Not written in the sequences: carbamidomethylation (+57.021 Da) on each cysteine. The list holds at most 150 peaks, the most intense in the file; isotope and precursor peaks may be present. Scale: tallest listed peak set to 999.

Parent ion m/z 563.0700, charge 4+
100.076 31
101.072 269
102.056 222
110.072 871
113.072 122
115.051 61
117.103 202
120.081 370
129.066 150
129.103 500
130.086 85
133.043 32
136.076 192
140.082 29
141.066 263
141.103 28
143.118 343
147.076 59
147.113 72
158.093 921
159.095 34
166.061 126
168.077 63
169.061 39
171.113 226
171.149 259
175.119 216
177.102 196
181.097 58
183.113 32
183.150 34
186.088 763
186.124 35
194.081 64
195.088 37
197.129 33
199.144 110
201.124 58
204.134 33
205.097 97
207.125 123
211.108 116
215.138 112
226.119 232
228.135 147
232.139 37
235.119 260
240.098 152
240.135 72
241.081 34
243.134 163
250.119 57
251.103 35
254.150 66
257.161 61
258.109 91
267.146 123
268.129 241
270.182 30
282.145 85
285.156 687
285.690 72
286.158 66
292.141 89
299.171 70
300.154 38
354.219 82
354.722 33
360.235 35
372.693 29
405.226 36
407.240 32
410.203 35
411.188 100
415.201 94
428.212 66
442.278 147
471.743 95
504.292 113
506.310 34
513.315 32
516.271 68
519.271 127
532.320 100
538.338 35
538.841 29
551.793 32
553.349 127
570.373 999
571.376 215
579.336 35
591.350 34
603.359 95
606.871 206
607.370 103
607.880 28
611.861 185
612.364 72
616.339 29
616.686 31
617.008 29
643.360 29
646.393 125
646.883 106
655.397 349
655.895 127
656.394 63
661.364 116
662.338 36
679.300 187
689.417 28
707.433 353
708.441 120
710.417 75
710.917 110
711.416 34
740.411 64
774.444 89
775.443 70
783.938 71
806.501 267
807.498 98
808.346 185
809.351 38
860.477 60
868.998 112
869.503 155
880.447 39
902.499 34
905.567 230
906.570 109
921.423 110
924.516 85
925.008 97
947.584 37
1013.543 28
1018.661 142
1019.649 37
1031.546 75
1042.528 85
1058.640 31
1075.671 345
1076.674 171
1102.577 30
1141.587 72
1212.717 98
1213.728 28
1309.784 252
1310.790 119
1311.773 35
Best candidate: NAVVQGLEQPHGLVVHPLRGK picked at isotope +1
Chance of being right: 0.45
Other contenders: NAVVQ[Deamidated]GLEQPHGLVVHPLRGK [0.45]; something else [0.10]
Neutral mass: 2248.251 Da (M+1 peak)
Fragment matches for the leading candidate: 101.072 is imm Q; 102.056 is imm E; 110.072 is imm H; 129.103 is y1-H2O+; 130.086 is y1-NH3+; 143.118 is int AV-CO; 147.113 is y1+; 158.093 is a2+; 159.095 is a2+ iso1; 168.077 is b2-H2O+; 169.061 is b2-NH3+; 171.113 is int AV; 171.149 is int VV-CO; 186.088 is b2+; 186.124 is y2-H2O+; 195.088 is int HG; 199.144 is int VV; 204.134 is y2+; 207.125 is int PH-CO; 215.138 is int LE-CO; 226.119 is int QP; 228.135 is int VQ; 235.119 is int PH; 240.098 is int EQ-H2O; 243.134 is int LE; 257.161 is a3+; 258.109 is int EQ; 267.146 is b3-H2O+; 268.129 is b3-NH3+; 270.182 is int AVV; 282.145 is int GLE-H2O; 285.156 is b3+; 285.690 is y5++; 286.158 is b3+ iso1; 292.141 is int PHG; 299.171 is int QGL; 300.154 is int GLE; 354.219 is y6++; 354.722 is y6++ iso1; 360.235 is y3+; 405.226 is int PHGL; 407.240 is int HGLV; 428.212 is int QGLE; 504.292 is int PHGLV; 538.338 is y10++; 538.841 is y10++ iso1; 553.349 is y5-NH3+; 570.373 is y5+; 571.376 is y5+ iso1; 603.359 is int PHGLVV; 606.871 is y11++; 607.370 is y11++ iso1; 646.883 is y12-NH3++; 655.397 is y12++; 655.895 is y12++ iso1; 656.394 is y12++ iso2; 707.433 is y6+; 708.441 is y6+ iso1; 710.917 is y13-NH3++; 711.416 is y13-NH3++ iso1; 783.938 is y14++; 806.501 is y7+; 807.498 is y7+ iso1; 860.477 is y16-NH3++; 868.998 is y16++; 869.503 is y16++ iso1; 905.567 is y8+; 906.570 is y8+ iso1; 924.516 is y17-NH3++; 1018.661 is y9+; 1058.640 is y10-NH3+; 1075.671 is y10+; 1076.674 is y10+ iso1; 1309.784 is y12+; 1310.790 is y12+ iso1

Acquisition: Biological source: Homo sapiens. Recorded for this sample: material: peripheral blood mononuclear cells; treatment: untreated control; extract: cytoplasmic proteins; method: LC-MS/MS, Q Exactive. The proteins underwent trypsin digestion. Fragmentation = HCD.